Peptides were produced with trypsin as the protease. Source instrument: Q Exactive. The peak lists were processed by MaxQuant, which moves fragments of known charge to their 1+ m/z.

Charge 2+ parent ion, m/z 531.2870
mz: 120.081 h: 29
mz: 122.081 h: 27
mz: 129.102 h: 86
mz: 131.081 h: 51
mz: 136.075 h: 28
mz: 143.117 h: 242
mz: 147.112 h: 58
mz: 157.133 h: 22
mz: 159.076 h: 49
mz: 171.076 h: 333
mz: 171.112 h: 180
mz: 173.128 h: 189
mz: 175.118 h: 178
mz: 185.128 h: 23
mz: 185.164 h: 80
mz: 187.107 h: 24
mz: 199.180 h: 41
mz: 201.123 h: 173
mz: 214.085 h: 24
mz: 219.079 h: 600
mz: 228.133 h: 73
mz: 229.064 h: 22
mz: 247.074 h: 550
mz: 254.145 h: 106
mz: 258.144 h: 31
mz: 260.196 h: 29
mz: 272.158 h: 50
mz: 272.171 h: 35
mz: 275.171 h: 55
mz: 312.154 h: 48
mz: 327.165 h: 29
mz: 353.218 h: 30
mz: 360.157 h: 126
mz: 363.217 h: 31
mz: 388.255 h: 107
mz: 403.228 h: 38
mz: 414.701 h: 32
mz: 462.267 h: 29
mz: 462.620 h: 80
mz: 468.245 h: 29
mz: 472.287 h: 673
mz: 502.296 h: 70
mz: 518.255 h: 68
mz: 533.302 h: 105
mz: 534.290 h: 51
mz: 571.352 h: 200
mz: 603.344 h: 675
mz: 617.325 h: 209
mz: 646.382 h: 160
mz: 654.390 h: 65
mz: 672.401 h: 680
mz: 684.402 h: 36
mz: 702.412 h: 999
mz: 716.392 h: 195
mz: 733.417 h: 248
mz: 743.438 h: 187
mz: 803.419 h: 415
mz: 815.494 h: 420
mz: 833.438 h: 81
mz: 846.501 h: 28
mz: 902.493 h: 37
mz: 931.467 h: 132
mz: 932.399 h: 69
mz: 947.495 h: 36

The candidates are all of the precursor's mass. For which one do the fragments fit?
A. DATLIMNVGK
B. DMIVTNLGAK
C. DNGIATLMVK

Chosen: B (DMIVTNLGAK). b and y ions matched in the spectrum: 1 for A, 9 for B and 1 for C.

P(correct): 99%
Identified fragments: y1-H2O 129.102, y1 147.112, y2-NH3 201.123, a2 219.079, b2-H2O 229.064, b2 247.074, y3-NH3 258.144, y3 275.171, b3 360.157, y4 388.255, y5 502.296, y6 603.344, y7-H2O 684.402, y7 702.412, y8 815.494